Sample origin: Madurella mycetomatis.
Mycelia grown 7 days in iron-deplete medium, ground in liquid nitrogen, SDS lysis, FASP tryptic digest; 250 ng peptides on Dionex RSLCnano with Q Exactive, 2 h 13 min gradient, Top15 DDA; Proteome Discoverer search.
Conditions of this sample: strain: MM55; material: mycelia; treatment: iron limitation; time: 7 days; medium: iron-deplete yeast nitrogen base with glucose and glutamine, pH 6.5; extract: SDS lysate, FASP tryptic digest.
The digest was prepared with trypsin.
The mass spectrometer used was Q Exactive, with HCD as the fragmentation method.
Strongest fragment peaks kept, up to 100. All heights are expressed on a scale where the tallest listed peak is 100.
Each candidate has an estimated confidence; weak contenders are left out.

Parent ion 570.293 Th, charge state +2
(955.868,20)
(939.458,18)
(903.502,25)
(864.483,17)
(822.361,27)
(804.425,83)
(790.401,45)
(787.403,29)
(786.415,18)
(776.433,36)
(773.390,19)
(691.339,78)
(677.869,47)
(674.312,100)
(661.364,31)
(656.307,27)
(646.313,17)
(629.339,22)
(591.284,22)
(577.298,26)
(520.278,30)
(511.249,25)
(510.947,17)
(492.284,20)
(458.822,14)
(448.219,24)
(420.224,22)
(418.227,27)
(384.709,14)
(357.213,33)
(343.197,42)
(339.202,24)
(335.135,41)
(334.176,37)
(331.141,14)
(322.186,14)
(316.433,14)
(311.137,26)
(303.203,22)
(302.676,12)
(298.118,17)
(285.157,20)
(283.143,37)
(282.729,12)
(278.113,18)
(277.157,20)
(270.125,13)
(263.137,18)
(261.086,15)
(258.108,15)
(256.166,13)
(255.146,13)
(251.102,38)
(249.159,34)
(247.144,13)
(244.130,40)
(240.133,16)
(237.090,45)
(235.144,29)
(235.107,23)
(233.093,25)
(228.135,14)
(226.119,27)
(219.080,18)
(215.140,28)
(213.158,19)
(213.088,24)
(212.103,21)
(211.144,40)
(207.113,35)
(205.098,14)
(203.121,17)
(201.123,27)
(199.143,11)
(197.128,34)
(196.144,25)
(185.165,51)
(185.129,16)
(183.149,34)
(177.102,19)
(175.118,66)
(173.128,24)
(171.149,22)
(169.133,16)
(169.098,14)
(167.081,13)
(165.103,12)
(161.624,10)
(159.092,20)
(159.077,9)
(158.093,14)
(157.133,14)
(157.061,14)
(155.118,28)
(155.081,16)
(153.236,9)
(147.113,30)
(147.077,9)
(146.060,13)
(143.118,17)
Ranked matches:
  KDLYGNIVMS | very strong, 99%
Modifications: none | Calculated monoisotopic mass: 1138.5692 Da | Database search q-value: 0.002 | From protein: Actin (MMYC01_205364, A0A175W1E5) | Position in protein: 291-300 | Organism: Madurella mycetomatis | Specificity: one end was not made by the enzyme
Fragment ions:
674.312,b6-NH3
804.425,b7
691.339,b6
237.090,y2
335.135,int YGN
244.130,b2
334.176,int LYG
776.433,a7
357.213,b3
520.278,b4
787.403,b7-NH3
226.119,b2-H2O
577.298,b5
903.502,b8
339.202,b3-H2O
448.219,int LYGN
285.157,int GNI
492.284,a4
219.080,y2-H2O
786.415,b7-H2O